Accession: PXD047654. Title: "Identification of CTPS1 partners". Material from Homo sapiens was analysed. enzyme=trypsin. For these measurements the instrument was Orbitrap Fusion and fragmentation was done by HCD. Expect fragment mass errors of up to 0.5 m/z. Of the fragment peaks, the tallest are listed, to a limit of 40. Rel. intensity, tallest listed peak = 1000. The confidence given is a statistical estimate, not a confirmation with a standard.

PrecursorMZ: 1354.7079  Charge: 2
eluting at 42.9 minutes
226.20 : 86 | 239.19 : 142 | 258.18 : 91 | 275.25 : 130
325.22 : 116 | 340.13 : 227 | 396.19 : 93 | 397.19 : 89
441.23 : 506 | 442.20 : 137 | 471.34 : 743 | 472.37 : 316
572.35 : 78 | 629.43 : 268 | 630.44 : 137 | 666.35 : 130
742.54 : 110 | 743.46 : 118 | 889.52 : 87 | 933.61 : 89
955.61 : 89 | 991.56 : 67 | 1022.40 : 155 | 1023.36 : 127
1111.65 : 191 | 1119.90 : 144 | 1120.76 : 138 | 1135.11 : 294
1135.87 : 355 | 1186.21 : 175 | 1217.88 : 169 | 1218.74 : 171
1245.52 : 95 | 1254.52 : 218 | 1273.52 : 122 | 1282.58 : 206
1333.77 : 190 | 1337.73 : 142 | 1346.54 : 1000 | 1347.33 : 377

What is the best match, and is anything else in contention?
AMHTPKPAVGEEKDINTFLGTPVQK
Posterior probability: 99%

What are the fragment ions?
258.18: y2-NH3, 275.25: y2, 340.13: b3, 441.23: b4, 442.20: b4 isotope, 471.34: y4, 472.37: y4 isotope, 572.35: y5, 629.43: y6, 630.44: y6 isotope, 666.35: b6, 742.54: y7, 889.52: y8, 933.61: b9, 1022.40: y19^2+, 1217.88: y11 or b23^2+

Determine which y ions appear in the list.
y2, y4, y5, y6, y7, y8 and y19.

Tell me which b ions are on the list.
b3, b4, b6 and b9.

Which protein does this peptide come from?
Proliferation marker protein Ki-67 (MKI67, P46013), residues 1781 to 1805.